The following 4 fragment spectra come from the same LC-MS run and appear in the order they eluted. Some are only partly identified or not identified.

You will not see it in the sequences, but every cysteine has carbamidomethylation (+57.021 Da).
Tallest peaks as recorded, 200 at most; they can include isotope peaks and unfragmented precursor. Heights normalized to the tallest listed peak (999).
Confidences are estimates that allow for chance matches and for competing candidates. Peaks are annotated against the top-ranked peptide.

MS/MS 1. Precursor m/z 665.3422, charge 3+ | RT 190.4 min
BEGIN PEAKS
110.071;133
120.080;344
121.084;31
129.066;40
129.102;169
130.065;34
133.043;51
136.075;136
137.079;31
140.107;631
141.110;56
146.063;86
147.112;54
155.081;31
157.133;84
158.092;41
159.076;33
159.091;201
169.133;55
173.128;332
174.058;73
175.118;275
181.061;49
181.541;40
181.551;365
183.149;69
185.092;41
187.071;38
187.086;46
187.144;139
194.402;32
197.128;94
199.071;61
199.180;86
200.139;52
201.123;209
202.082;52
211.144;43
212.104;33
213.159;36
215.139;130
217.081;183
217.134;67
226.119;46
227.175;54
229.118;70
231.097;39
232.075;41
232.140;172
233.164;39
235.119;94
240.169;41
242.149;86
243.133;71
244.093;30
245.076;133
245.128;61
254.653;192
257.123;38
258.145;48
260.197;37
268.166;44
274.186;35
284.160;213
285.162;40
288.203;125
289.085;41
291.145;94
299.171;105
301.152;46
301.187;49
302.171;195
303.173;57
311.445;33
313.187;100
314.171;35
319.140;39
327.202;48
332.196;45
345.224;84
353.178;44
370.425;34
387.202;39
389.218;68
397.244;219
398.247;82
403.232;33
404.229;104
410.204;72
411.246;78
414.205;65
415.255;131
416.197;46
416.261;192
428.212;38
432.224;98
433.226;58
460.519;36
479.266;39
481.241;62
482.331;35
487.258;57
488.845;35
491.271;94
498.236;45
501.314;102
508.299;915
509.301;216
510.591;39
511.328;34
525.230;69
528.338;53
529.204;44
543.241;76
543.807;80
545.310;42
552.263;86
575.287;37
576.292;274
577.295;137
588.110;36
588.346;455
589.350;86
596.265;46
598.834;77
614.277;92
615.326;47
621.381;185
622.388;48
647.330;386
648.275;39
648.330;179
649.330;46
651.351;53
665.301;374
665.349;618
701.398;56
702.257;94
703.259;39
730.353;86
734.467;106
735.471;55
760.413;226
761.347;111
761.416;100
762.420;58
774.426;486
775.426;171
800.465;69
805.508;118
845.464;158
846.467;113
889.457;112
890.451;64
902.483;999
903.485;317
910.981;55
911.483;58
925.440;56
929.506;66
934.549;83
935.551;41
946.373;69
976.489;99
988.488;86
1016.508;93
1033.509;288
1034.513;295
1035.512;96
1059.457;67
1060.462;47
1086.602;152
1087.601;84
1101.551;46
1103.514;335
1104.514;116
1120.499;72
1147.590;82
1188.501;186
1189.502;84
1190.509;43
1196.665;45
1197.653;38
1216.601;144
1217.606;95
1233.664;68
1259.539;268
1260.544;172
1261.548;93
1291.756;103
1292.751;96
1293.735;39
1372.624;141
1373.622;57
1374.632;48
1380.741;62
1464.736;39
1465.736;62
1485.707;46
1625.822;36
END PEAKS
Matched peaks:
* 175.12 = y1 +R
* 288.20 = y2 +L
* 501.31 = y4 +NV
* 588.35 = y5 +S
* 774.43 = y6 +W
* 845.46 = y7 +A
* 902.48 = y8 +G
* 1086.60 = y9 +K[Propionyl]
* 543.81 = y9²⁺
* 1233.66 = y10 +F
* 1380.74 = y11 +F
* 245.08 = b2 +DE
* 543.24 = b5 +GGK[Propionyl]
* 614.28 = b6 +A
* 761.35 = b7 +F
* 575.29 = b10²⁺ +FK[Propionyl]G
* 158.09 = y1-NH3
* 525.23 = b5-H2O
* 596.27 = b6-H2O
* 217.08 = a2
* 244.09 = EGG internal
* 299.17 = GGK[Propionyl] internal
* 301.15 = SNV internal
* 313.19 = GK[Propionyl]A internal
* 327.20 = NVL internal
* 389.22 = FK[Propionyl]G internal
* 403.23 = K[Propionyl]AF internal
* 428.21 = EGGK[Propionyl] internal
* 479.27 = FFK[Propionyl] internal
* 120.08 = imm F
* 159.09 = imm W
* 121.08 = imm F 13C
* 589.35 = y5 13C
* 775.43 = y6 13C
* 846.47 = y7 13C
* 903.49 = y8 13C
* 1087.60 = y9 13C
Peptide: DEGGK[Propionyl]AFFK[Propionyl]GAWSNVLR, probability 0.90

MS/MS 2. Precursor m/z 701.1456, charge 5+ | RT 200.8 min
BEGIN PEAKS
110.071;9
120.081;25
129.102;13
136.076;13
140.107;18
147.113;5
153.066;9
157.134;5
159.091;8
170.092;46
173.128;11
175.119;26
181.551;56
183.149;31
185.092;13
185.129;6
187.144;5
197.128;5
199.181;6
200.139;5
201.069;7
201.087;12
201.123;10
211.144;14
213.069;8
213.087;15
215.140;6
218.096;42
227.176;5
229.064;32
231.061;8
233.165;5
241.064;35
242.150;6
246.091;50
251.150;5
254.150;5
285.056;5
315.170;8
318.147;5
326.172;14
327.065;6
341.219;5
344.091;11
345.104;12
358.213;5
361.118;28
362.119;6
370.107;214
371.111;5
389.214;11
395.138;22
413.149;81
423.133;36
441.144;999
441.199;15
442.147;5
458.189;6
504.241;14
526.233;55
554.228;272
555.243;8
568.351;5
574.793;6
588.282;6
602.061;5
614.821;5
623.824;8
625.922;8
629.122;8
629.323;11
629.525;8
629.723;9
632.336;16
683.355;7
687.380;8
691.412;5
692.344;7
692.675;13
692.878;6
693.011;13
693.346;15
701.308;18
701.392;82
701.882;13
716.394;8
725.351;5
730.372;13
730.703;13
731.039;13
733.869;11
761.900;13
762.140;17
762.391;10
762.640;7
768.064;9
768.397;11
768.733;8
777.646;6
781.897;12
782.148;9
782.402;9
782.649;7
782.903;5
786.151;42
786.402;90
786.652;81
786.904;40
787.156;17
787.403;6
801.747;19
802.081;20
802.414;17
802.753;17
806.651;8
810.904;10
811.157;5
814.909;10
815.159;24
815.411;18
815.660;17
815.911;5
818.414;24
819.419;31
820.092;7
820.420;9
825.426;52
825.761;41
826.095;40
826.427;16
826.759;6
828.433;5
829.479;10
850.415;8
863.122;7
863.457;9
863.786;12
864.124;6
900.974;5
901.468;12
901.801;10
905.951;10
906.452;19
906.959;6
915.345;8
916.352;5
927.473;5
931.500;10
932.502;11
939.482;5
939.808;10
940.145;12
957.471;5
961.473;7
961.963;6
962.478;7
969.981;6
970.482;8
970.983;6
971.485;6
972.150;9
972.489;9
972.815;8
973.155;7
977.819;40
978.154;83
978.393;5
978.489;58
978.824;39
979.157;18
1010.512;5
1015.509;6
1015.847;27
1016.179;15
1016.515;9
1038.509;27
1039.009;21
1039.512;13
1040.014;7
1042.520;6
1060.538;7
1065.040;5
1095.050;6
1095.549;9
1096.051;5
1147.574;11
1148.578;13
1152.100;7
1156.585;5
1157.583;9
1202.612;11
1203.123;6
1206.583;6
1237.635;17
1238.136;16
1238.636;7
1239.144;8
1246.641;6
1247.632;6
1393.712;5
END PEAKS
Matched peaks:
* 175.12 = y1 +R
* 389.21 = y3 +VD
* 504.24 = y4 +D
* 632.34 = y5 +K
* 818.41 = y6 +W
* 931.50 = y7 +L
* 1060.54 = y8 +E
* 1147.57 = y9 +S
* 1246.64 = y10 +V
* 623.82 = y10²⁺
* 1393.71 = y11 +F
* 905.95 = y15²⁺
* 969.98 = y16²⁺ +Q
* 1038.51 = y17²⁺ +H
* 692.68 = y17³⁺
* 1095.05 = y18²⁺ +L
* 730.37 = y18³⁺
* 768.06 = y19³⁺ +L
* 801.75 = y20³⁺ +T
* 1237.64 = y21²⁺ +A
* 825.43 = y21³⁺
* 863.12 = y22³⁺ +I
* 901.47 = y23³⁺ +N[Deamidated]
* 977.82 = y25³⁺ +ND
* 1015.51 = y26³⁺ +L
* 629.12 = y27⁵⁺ +P
* 246.09 = b2 +NM
* 361.12 = b3 +D
* 915.35 = b8
* 614.82 = y10-H2O²⁺
* 961.47 = y16-NH3²⁺
* 229.06 = b2-NH3
* 344.09 = b3-NH3
* 441.14 = b4-NH3
* 554.23 = b5-NH3
* 218.10 = a2
* 157.13 = IA-CO internal
* 183.15 = PL-CO internal
* 185.09 = DP-CO internal
* 185.13 = IA internal
* 187.14 = TL-CO internal
* 197.13 = TL-H2O internal
* 199.18 = LL-CO internal
* 211.14 = PL internal
* 213.09 = DP internal
* 215.14 = TL internal
* 227.18 = LL internal
* 231.06 = DN[Deamidated] internal
* 251.15 = LH internal
* 326.17 = DPL internal
* 345.10 = NDN[Deamidated] internal
* 458.19 = LNDN[Deamidated] internal
* 555.24 = PLNDN[Deamidated] internal
* 110.07 = imm H
* 120.08 = imm F
* 159.09 = imm W
* 362.12 = b3 13C
* 442.15 = b4-NH3 13C
* 629.32 = y27⁵⁺ 13C
* 629.53 = y27⁵⁺ 13C2
* 629.72 = y27⁵⁺ 13C3
* 693.01 = y17³⁺ 13C
* 693.35 = y17³⁺ 13C2
* 730.70 = y18³⁺ 13C
* 731.04 = y18³⁺ 13C2
* 768.40 = y19³⁺ 13C
* 768.73 = y19³⁺ 13C2
* 802.08 = y20³⁺ 13C
* 802.41 = y20³⁺ 13C2
* 802.75 = y20³⁺ 13C3
* 825.76 = y21³⁺ 13C
* 826.10 = y21³⁺ 13C2
* 826.43 = y21³⁺ 13C3
* 863.46 = y22³⁺ 13C
* 863.79 = y22³⁺ 13C2
* 864.12 = y22³⁺ 13C3
* 901.80 = y23³⁺ 13C
* 906.45 = y15²⁺ 13C
* 906.96 = y15²⁺ 13C2
* 916.35 = b8 13C
* 932.50 = y7 13C
* 970.48 = y16²⁺ 13C
* 970.98 = y16²⁺ 13C2
* 971.49 = y16²⁺ 13C3
* 978.15 = y25³⁺ 13C
* 978.49 = y25³⁺ 13C2
* 978.82 = y25³⁺ 13C3
* 1039.01 = y17²⁺ 13C
* 1039.51 = y17²⁺ 13C2
* 1040.01 = y17²⁺ 13C3
* 1095.55 = y18²⁺ 13C
* 1096.05 = y18²⁺ 13C2
* 1148.58 = y9 13C
* 1238.14 = y21²⁺ 13C
* 1238.64 = y21²⁺ 13C2
* 1239.14 = y21²⁺ 13C3
Peptide: NMDPLNDN[Deamidated]IATLLHQSSDKFVSELWKDVDR, probability 0.35 or NMDPLN[Deamidated]DNIATLLHQSSDKFVSELWKDVDR, probability 0.35
These differ only in where the modification sits.

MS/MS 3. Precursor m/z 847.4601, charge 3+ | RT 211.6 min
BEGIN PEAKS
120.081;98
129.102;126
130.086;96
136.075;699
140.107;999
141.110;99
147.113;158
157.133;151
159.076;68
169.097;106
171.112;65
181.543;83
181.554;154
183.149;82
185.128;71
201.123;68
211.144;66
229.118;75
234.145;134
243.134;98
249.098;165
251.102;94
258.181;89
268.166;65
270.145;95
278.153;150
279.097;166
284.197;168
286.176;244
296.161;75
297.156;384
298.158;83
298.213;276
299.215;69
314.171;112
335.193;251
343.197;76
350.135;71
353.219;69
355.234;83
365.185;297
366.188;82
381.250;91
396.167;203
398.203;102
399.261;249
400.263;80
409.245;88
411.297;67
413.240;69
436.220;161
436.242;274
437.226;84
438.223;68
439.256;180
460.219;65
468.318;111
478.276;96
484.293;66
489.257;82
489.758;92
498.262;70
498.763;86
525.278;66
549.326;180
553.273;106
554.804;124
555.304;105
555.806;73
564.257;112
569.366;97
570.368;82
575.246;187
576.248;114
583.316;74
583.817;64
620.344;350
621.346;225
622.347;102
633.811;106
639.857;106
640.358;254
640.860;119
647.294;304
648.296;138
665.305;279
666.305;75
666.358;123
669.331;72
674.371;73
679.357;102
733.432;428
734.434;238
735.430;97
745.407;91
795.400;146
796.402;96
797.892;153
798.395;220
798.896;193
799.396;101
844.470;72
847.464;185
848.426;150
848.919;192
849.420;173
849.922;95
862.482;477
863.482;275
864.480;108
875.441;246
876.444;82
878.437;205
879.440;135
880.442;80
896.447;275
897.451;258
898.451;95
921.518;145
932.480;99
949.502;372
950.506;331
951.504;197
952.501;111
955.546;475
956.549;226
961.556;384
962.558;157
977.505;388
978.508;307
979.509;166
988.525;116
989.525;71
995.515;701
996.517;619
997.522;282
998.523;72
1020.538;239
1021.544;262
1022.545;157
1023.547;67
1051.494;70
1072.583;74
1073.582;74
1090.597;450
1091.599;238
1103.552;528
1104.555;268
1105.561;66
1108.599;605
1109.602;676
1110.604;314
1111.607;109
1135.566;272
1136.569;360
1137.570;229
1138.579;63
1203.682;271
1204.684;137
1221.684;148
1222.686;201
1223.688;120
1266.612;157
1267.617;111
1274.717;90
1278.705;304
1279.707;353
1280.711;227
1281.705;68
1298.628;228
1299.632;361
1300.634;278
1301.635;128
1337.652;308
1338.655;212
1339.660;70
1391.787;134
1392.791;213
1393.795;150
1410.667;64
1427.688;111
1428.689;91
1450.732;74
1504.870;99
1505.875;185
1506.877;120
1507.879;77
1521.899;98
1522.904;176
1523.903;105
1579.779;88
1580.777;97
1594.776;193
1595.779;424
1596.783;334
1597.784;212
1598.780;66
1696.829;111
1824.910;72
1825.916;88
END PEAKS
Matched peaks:
* 159.08 = b2 +SA
* 553.27 = b6
* 666.36 = b7 +L
* 795.40 = b8 +E
* 398.20 = b8²⁺
* 896.45 = b9 +T
* 995.52 = b10 +V
* 498.26 = b10²⁺
* 1108.60 = b11 +I
* 554.80 = b11²⁺
* 1221.68 = b12 +L
* 1278.71 = b13 +G
* 639.86 = b13²⁺
* 1391.79 = b14 +L
* 1504.87 = b15 +L
* 878.44 = b9-H2O
* 977.51 = b10-H2O
* 489.26 = b10-H2O²⁺
* 1090.60 = b11-H2O
* 1203.68 = b12-H2O
* 525.28 = a6
* 847.46 = prec³⁺
* 270.15 = TPA internal
* 284.20 = ILG internal
* 297.16 = PAQ internal
* 350.14 = YDA internal
* 381.25 = LK[Propionyl]T-H2O internal
* 399.26 = LK[Propionyl]T internal
* 411.30 = LLK[Propionyl] internal
* 460.22 = PAQY internal
* 468.32 = GLLK[Propionyl] internal
* 575.25 = PAQYD internal
* 136.08 = imm Y
* 298.16 = PAQ internal 13C
* 400.26 = LK[Propionyl]T internal 13C
* 489.76 = b10-H2O²⁺ 13C
* 498.76 = b10²⁺ 13C
* 555.30 = b11²⁺ 13C
* 555.81 = b11²⁺ 13C2
* 576.25 = PAQYD internal 13C
* 796.40 = b8 13C
* 879.44 = b9-H2O 13C
* 880.44 = b9-H2O 13C2
* 897.45 = b9 13C
* 898.45 = b9 13C2
* 978.51 = b10-H2O 13C
* 979.51 = b10-H2O 13C2
* 996.52 = b10 13C
* 997.52 = b10 13C2
* 998.52 = b10 13C3
* 1091.60 = b11-H2O 13C
* 1109.60 = b11 13C
* 1110.60 = b11 13C2
* 1111.61 = b11 13C3
* 1204.68 = b12-H2O 13C
* 1222.69 = b12 13C
* 1223.69 = b12 13C2
* 1279.71 = b13 13C
* 1280.71 = b13 13C2
* 1281.71 = b13 13C3
* 1392.79 = b14 13C
* 1393.80 = b14 13C2
Peptide: SALSGHLETVILGLLK[Propionyl]TPAQYDAS, probability 0.40

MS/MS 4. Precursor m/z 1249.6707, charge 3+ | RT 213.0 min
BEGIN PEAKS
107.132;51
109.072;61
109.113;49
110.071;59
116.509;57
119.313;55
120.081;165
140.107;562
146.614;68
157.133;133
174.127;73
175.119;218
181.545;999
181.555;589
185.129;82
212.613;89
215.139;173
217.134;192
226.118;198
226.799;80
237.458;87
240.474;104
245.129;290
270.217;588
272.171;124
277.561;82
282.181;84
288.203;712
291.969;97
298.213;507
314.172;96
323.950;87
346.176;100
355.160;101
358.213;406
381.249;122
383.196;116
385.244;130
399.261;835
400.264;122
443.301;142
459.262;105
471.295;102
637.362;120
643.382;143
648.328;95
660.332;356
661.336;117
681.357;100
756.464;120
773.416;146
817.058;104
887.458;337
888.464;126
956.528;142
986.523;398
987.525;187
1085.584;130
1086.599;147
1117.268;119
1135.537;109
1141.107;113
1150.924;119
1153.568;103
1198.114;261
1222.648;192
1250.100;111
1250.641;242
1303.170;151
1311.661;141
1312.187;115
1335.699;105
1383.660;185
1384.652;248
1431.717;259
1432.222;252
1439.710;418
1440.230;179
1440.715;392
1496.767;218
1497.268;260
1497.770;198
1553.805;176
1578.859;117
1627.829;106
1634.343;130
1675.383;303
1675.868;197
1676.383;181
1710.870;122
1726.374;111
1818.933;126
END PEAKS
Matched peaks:
* 175.12 = y1 +R
* 288.20 = y2 +L
* 660.33 = y6
* 773.42 = y7 +I
* 887.46 = y8 +N
* 986.52 = y9 +V
* 1222.65 = y11 +HV
* 1439.71 = y13 +GC
* 1710.87 = y16 +SAI
* 298.21 = b2 +K[Propionyl]L
* 399.26 = b3 +T
* 643.38 = b5 +PF
* 756.46 = b6 +I
* 381.25 = b3-H2O
* 157.13 = a1
* 270.22 = a2
* 346.18 = TPF internal
* 358.21 = PFI internal
* 459.26 = LTPF internal
* 471.30 = PFII internal
* 110.07 = imm H
* 120.08 = imm F
* 400.26 = b3 13C
* 661.34 = y6 13C
* 888.46 = y8 13C
* 987.53 = y9 13C
* 1440.72 = y13 13C
Peptide: K[Propionyl]LTPFIIQENLNLALNSASAIGCHVVNIGAEDLR, probability 0.40

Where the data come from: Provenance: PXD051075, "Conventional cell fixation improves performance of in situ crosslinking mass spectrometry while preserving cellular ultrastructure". Species listed for the study: Escherichia coli and Homo sapiens. The sample: strain: A549; material: cells; treatment: no fixation; dose: 1 mM labeling reagent; time: 30 min labeling; medium: Ham's F-12K with 10% FBS. Cleavage enzyme: trypsin. Note that the data were acquired on Orbitrap Eclipse with HCD fragmentation.